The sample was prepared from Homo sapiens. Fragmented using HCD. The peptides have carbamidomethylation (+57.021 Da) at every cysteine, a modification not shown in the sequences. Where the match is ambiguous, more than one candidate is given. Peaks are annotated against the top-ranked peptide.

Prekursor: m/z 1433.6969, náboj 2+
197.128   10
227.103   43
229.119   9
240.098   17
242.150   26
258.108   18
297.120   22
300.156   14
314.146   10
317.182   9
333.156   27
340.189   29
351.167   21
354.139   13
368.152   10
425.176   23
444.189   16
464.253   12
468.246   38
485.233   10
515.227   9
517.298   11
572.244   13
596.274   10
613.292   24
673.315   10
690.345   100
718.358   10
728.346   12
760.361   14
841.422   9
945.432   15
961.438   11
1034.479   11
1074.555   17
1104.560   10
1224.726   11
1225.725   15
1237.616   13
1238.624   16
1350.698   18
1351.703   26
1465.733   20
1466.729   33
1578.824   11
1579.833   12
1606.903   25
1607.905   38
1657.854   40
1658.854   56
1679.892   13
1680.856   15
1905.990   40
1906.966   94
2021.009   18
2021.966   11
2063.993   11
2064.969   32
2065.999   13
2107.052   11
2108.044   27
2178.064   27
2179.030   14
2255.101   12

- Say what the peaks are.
  690.345 = y6 | 1905.990 = y16 | 468.246 = int(PELQ) | 1466.729 = y12 iso1 | 340.189 = int(IPE) | 2108.044 = y18 iso1 | 333.156 = y3-H2O | 1351.703 = y11 iso1 | 613.292 = b7 | 351.167 = y3 | 1465.733 = y12 | 1350.698 = y11 | 1074.555 = y9 | 1238.624 = y10 iso1 | 300.156 = b3 | 760.361 = b8 | 1679.892 = y14 | 1237.616 = y10 | 1579.833 = y13 iso1 | 464.253 = y4 | 2063.993 = b19 | 961.438 = b10 | 2107.052 = y18 | 1578.824 = y13 | 485.233 = b5 | 596.274 = b7-NH3 | 673.315 = y6-NH3 | 314.146 = int(QGGA)

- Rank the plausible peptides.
  1. AVEQGGAFSNPETLDLYRDIPELQGF	99%

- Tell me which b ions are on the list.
  b3, b5, b7, b8, b10 and b19.

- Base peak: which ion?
  The signal at m/z 690.345 corresponds to y6, namely the last 6 residues (PELQGF), charge 1+.

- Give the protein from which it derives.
  Acetoacetyl-CoA synthetase (AACS, Q86V21), residues 647 to 672.